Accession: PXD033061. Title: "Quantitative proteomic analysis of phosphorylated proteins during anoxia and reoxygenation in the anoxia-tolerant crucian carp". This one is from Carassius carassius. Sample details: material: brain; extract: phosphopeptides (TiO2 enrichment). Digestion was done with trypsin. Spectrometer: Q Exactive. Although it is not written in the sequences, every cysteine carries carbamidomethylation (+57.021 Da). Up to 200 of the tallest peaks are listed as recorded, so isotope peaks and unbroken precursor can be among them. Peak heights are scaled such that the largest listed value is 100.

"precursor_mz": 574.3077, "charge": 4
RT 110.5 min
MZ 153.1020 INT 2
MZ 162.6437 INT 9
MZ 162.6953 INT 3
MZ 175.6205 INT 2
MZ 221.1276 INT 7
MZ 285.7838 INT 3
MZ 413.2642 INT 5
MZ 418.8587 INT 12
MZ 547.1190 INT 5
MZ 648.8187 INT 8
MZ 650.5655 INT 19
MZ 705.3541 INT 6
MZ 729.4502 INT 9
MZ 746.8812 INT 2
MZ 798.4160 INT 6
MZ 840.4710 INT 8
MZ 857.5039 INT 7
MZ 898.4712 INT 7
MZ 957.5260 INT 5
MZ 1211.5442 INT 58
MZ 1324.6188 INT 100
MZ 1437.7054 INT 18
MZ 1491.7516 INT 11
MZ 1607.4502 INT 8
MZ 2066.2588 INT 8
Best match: RPGAGGDDERAELIQELNILK
How sure: 60%
Measured neutral mass: 2293.202 Da
Ions assigned:
m/z 729.4502: y6
m/z 840.4710: y7-17
m/z 857.5039: y7
m/z 1211.5442: b12
m/z 1324.6188: b13
m/z 1437.7054: b14